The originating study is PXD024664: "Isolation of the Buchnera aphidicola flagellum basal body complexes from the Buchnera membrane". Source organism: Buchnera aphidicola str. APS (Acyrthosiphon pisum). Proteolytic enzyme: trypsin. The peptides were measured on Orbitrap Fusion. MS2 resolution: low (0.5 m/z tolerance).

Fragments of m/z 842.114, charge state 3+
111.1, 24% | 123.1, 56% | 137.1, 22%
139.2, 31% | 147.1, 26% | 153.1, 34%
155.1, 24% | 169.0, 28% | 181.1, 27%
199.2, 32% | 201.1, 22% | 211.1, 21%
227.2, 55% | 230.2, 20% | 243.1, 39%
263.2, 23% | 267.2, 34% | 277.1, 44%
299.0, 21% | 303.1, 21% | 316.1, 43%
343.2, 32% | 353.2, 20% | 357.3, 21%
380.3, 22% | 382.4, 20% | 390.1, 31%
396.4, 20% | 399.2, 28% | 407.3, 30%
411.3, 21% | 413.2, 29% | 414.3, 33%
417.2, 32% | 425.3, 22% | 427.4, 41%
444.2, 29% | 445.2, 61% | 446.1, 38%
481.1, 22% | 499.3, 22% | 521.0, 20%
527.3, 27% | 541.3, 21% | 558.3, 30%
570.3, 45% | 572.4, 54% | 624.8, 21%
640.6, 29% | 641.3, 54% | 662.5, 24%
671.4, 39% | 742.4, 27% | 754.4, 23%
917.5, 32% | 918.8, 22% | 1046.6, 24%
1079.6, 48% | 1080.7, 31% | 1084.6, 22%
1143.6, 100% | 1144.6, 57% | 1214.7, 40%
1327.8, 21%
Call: SDIEIIAINDLLAPEYIAYM[Oxidation]LK
Confidence: 0.99
Mods: oxidation on M20 | Chemical formula: C116H186N24O36S | Share of listed intensity explained: 36% | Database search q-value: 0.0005 | Protein: Glyceraldehyde-3-phosphate dehydrogenase (gapA, P57384) | Location: 25-46 | Neutral mass: 2523.320 Da
Matched peaks:
| m/z | ion |
|---|---|
| 147.1 | y1 |
| 316.1 | b3 |
| 407.3 | y3 |
| 445.2 | b4 |
| 558.3 | b5 |
| 570.3 | y4 |
| 572.4 | y9 2+ |
| 641.3 | y5 |
| 671.4 | b6 |
| 742.4 | b7 |
| 754.4 | y6 |
| 917.5 | y7 |
| 1046.6 | y8 |
| 1084.6 | b10 |
| 1143.6 | y9 |
| 1144.6 | y9 13C |
| 1214.7 | y10 |
| 1327.8 | y11 |